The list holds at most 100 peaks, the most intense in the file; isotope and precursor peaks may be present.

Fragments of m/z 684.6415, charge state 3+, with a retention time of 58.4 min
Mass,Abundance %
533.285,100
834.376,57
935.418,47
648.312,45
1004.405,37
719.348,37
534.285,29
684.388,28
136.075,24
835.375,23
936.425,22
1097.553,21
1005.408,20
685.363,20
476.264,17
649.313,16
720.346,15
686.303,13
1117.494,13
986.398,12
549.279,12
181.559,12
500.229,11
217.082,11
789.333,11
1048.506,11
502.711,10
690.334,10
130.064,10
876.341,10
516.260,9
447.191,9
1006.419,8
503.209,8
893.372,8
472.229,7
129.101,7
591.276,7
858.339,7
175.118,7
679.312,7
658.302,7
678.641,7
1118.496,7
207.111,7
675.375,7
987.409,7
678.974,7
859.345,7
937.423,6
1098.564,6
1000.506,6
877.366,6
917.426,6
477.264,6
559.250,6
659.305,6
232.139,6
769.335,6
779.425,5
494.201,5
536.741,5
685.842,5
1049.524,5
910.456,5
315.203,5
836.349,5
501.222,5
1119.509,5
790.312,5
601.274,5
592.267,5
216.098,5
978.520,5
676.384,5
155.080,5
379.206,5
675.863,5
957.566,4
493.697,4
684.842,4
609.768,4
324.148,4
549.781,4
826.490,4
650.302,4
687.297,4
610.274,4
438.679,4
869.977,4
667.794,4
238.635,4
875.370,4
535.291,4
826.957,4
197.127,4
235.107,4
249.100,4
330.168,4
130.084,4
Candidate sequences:
1. YAQHWCSQLTDADGPFGR [0.99]
Formula: C90H126N26O28S | Calculated monoisotopic mass: 2050.8956 Da | Precursor mass error: +3.5 ppm | Matched intensity: 70% | Cleavages seen: 14 of 17 | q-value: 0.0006 | Protein match: Mucin-5AC (MUC5AC, P98088)
Peak assignments: 175.12 -> y1; 232.14 -> y2; 379.21 -> y3; 476.26 -> y4; 238.64 -> y4++; 533.29 -> y5; 648.31 -> y6; 719.35 -> y7; 834.38 -> y8; 935.42 -> y9; 1048.51 -> y10; 235.11 -> b2; 500.23 -> b4; 686.30 -> b5; 876.34 -> b7; 438.68 -> b7++; 1004.41 -> b8; 502.71 -> b8++; 1117.49 -> b9; 559.25 -> b9++; 609.77 -> b10++; 516.26 -> y5-NH3; 917.43 -> y9-H2O; 858.34 -> b7-H2O; 986.40 -> b8-H2O; 493.70 -> b8-H2O++; 494.20 -> b8-NH3++; 207.11 -> a2; 472.23 -> a4; 678.64 -> precursor-H2O+++; 155.08 -> GP internal; 216.10 -> SQ internal; 217.08 -> TD internal; 324.15 -> HW internal; 330.17 -> LTD internal; 136.08 -> Y immonium; 477.26 -> y4 iso1; 503.21 -> b8++ iso1; 534.29 -> y5 iso1; 535.29 -> y5 iso2; 610.27 -> b10++ iso1; 649.31 -> y6 iso1; 678.97 -> precursor-H2O+++ iso1; 679.31 -> precursor-H2O+++ iso2; 720.35 -> y7 iso1; 835.38 -> y8 iso1; 859.35 -> b7-H2O iso1; 936.43 -> y9 iso1; 937.42 -> y9 iso2; 987.41 -> b8-H2O iso1; 1005.41 -> b8 iso1; 1006.42 -> b8 iso2; 1118.50 -> b9 iso1; 1119.51 -> b9 iso2

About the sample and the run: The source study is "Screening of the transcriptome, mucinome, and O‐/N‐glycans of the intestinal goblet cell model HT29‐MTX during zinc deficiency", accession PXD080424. The sample derives from Homo sapiens. Protease: trypsin. Acquired on Orbitrap Eclipse with HCD.